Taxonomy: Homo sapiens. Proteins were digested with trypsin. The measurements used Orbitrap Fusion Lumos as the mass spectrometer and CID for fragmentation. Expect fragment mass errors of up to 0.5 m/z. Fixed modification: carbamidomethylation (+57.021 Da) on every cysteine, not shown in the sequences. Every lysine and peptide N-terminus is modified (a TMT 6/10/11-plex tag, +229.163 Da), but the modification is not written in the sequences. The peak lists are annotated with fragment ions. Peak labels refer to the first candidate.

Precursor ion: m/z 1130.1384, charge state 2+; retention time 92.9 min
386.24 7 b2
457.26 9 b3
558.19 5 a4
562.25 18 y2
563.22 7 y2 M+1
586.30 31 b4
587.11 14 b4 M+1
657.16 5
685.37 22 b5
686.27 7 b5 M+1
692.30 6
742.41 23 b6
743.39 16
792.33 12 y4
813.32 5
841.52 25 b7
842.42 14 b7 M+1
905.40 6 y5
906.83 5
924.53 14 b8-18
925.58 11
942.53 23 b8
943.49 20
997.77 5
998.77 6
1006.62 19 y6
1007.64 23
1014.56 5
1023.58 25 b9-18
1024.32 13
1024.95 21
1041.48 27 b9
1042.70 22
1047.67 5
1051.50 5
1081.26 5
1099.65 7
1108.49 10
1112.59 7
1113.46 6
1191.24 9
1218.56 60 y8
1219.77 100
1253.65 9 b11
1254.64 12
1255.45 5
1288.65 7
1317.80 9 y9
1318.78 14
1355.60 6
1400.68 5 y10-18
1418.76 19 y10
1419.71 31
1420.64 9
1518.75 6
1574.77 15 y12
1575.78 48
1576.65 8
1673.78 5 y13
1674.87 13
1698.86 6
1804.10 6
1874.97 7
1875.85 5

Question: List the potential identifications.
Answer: GVAEVGVTVPDTITEWK [99%]

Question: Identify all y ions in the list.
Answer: y2, y4, y5, y6, y8, y9, y10, y12 and y13.